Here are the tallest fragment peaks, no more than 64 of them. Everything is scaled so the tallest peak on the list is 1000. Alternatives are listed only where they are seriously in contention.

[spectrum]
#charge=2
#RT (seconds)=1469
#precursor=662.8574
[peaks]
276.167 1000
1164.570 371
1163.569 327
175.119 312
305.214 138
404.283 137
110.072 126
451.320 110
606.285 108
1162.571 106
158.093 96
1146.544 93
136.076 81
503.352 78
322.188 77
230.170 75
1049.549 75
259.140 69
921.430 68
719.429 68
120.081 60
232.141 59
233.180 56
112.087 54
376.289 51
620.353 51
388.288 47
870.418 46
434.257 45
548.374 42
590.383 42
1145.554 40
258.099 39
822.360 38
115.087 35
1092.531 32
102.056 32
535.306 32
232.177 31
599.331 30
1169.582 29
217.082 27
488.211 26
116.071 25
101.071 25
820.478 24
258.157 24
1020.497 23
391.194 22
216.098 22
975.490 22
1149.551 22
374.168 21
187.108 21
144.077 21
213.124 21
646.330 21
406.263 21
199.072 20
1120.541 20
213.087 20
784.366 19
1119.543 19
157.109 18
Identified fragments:
imm. E 102.056
imm. R-NH3 112.087
y1-H2O 157.109
y1-NH3 158.093
y1 175.119
int VS 187.108
int SE-H2O 199.072
int TN 216.098
int SE 217.082
y2-H2O 258.157
y2-NH3 259.140
y2 276.167
cleaved tag 305.214
y3-NH3 374.168
a1 376.289
y3 391.194
b1 404.283
y4-NH3 488.211
b2 503.352
b3 590.383
y5 606.285
b4 719.429
b5 820.478
y7 822.360
y8 921.430
b7 1049.549
Proposed peptide: (+304.21)-VVSETNDTR
Estimated confidence: 99%
Close rivals: n/a
Elemental formula: C48[13C]7H94N14[15N]2O21
Monoisotopic mass: 1323.6955 Da
Mass error: +3.6 ppm
Intensity explained: 53%
Backbone bonds with an ion: 8 of 8
Organism: Mus musculus
Neutral mass: 1323.700 Da
Stretches of unproven order: none

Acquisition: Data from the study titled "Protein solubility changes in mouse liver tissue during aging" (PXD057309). The sample was taken from Mus musculus. The sample: run type: fraction series; material: liver; fraction: 15. The digesting enzyme was trypsin. The fragmentation method was HCD, and the measurements were made on Orbitrap Exploris 480.